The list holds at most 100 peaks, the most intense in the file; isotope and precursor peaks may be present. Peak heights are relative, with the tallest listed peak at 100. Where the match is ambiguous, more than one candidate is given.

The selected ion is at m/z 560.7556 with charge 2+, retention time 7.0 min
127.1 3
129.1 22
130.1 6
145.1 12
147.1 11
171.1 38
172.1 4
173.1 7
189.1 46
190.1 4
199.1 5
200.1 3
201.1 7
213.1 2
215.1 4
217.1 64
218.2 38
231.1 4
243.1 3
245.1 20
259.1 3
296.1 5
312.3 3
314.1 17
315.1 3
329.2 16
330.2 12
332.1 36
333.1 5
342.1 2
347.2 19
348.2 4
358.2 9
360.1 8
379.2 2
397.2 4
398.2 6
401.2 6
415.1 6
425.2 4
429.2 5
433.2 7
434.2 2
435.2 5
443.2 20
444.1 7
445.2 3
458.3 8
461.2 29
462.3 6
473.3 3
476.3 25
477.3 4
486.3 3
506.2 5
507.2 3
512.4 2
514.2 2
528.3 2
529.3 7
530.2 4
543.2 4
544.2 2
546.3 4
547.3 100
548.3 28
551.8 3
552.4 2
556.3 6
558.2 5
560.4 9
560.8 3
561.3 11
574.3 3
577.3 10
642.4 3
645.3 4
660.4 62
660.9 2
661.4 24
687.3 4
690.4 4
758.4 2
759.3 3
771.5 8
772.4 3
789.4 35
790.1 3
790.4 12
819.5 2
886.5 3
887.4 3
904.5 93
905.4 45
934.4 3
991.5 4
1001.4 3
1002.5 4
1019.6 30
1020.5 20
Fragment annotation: 147.1 is y1; 347.2 is y3; 476.3 is y4; 547.3 is y5; 660.4 is y6; 789.4 is y7; 904.5 is y8; 1019.6 is y9; 217.1 is b2; 332.1 is b3; 461.2 is b4; 574.3 is b5; 645.3 is b6; 129.1 is y1-H2O; 329.2 is y3-H2O; 458.3 is y4-H2O; 529.3 is y5-H2O; 642.4 is y6-H2O; 771.5 is y7-H2O; 886.5 is y8-H2O; 199.1 is b2-H2O; 314.1 is b3-H2O; 443.2 is b4-H2O; 556.3 is b5-H2O; 189.1 is a2; 433.2 is a4; 546.3 is a5; 444.1 is b4-H2O isotope; 462.3 is b4 isotope; 477.3 is y4 isotope; 548.3 is y5 isotope; 905.4 is y8 isotope; 1020.5 is y9 isotope
Sequence: TDDEIAEEAK - 0.99
Mods: none; Calculated monoisotopic mass: 1119.4932 Da; Matched intensity: 67%; Bonds covered: 8 of 9; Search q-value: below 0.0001; Protein match: Myo-inositol-1-phosphate synthase (Nmar_0649, A9A3B6); Residues: 118-127; Species: Nitrosopumilus maritimus; Stretches of unproven order: E8-A9

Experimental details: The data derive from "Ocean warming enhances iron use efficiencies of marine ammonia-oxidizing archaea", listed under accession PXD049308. Material from Nitrosopumilus maritimus SCM1 was analysed. Experimental condition: strain: SCM1; material: whole cells; medium: trace metal clean medium with 1 mM ammonia. Protease for the digest: trypsin. Spectra from Orbitrap Fusion. MS2 resolution: low (0.5 m/z tolerance).